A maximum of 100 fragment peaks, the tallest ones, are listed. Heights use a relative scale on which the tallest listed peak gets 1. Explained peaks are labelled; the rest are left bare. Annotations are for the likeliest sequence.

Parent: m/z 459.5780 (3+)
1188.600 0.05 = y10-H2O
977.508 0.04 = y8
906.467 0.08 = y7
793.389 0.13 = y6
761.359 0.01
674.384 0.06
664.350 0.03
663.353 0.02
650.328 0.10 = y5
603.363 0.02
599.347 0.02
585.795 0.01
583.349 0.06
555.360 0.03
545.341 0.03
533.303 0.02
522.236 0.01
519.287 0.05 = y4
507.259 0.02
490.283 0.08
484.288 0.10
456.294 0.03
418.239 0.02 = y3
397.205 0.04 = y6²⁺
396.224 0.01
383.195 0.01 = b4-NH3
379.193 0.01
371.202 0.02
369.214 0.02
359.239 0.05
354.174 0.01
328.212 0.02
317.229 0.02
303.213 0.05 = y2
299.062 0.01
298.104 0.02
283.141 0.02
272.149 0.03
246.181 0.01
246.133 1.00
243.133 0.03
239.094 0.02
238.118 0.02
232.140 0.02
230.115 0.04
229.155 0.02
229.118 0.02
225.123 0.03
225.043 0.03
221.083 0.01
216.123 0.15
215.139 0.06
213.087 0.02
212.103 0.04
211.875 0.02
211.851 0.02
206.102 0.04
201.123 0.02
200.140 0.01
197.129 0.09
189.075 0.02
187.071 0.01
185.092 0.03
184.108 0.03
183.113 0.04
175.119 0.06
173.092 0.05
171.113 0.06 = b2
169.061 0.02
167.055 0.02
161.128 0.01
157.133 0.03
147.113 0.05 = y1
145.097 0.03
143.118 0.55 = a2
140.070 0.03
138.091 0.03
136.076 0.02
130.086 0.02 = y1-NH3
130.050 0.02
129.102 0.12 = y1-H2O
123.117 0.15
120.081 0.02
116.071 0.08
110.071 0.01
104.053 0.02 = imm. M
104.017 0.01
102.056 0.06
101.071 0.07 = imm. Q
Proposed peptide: GIQTALE[Methyl]MTDRK
Confidence: 90%
Molecular formula: C57H101N17O20S
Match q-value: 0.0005
Species: Bacillus subtilis
Precursor neutral mass: 1375.712 Da
Order not fixed by the main ion series: G1-I2, Q3-T4

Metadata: The sample analysed here came from Bacillus subtilis subsp. subtilis str. 168. Conditions of this sample: strain: 168. Proteolytic enzyme: trypsin. Run on Q Exactive.